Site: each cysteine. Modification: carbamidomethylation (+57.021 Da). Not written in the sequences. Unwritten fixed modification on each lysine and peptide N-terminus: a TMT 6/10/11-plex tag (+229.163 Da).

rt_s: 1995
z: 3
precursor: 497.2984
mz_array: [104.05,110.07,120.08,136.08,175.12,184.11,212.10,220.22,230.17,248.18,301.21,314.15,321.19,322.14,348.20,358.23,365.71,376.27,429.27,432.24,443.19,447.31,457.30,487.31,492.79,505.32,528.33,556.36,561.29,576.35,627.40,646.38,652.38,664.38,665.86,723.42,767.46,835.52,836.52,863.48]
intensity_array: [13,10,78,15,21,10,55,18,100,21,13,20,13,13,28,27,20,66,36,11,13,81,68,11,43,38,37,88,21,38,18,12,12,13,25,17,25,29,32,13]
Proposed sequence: QVVPNFEKA
Reliability: secure
Mods: only the fixed ones
Precursor error: +1.9 ppm
Bonds covered: 6 of 8
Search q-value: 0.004
Protein: inorganic diphosphatase (DQK91_20870, A0A6M4XCM7)
Protein positions: 294-302
Taxon: Oceanidesulfovibrio marinus
Precursor neutral mass: 1488.873 Da
Order not shown by the fragments: P4-N5, K8-A9
Peak assignments: 230.17 = whole tag | 556.36 = b3 | 447.31 = y2 | 120.08 = imm F | 457.30 = b2 | 576.35 = y3 | 358.23 = b1 | 767.46 = b5 | 723.42 = y4

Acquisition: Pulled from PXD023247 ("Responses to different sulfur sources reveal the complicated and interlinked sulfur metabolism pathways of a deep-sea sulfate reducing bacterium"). Sample source (organism): Oceanidesulfovibrio marinus. The sample: run type: fraction series; strain: CS1; material: cells. Protease used: trypsin. How were the spectra acquired? On Q Exactive Plus, using HCD.